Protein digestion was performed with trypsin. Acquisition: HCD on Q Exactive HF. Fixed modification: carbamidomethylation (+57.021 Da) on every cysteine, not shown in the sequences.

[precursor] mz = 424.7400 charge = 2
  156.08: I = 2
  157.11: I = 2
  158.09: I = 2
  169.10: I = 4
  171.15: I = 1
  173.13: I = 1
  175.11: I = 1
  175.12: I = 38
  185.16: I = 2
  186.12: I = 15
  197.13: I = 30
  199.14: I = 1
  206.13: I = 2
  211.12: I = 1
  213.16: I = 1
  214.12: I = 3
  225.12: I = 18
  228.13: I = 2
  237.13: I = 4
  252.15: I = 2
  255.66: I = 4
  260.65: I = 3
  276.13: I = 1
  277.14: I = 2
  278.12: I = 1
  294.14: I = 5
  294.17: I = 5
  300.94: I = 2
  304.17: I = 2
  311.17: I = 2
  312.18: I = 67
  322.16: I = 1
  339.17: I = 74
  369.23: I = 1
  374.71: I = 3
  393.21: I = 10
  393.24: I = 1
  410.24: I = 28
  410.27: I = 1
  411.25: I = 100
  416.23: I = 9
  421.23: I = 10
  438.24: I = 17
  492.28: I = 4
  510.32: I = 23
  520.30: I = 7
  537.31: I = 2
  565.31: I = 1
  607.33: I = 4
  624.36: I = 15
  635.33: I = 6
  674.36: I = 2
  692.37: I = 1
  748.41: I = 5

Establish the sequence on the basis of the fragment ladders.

Converting the precursor at m/z 424.7400 (2+) to neutral mass gives 847.465 Da.

y ladder (C-terminus first), start = water + proton (19.018):
y1 175.12: +156.10 = R
y2 312.18: +137.06 = H
y3 411.25: +99.07 = V
y4 510.32: +99.07 = V
y5 624.36: +114.04 = N
The last y ion falls 224.11 short of MH+, which corresponds to a gap, left open

b series read N-terminus first; origin at a proton (1.007):
b(n) 225.12: +224.11 = a gap, left open
b(n) 339.17: +114.05 = N
b(n) 438.24: +99.07 = V
b(n) 537.31: +99.07 = V
b(n) 674.36: +137.05 = H
Remaining mass between the last b ion and MH+ - H2O: 156.10 = R

That gives [224.11]NVVHR; these steps do not settle the rest.

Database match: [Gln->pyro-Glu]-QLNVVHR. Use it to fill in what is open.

The gap of 224.11 is [Gln->pyro-Glu]-QL, calculated 224.116.
Calculated mass 847.466 Da; observed 847.465 Da.

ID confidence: 99%
Identified fragments: y3 = 411.25; b3 = 339.17; y2 = 312.18; y1 = 175.12; a2 = 197.13; a4 = 410.24; y4 = 510.32; b2 = 225.12; b4 = 438.24; internal NV-CO = 186.12; y5 = 624.36; precursor-NH3^2 = 416.23; y2-H2O = 294.17; y4^2 = 255.66; internal VH = 237.13; y5-NH3 = 607.33; internal NV = 214.12; a3 = 311.17; b6 = 674.36; internal LN = 228.13; y1-H2O = 157.11; y5-NH3^2 = 304.17; y1-NH3 = 158.09; b5 = 537.31; internal VV = 199.14; internal VV-CO = 171.15; y3-H2O = 393.24; y6^2 = 369.23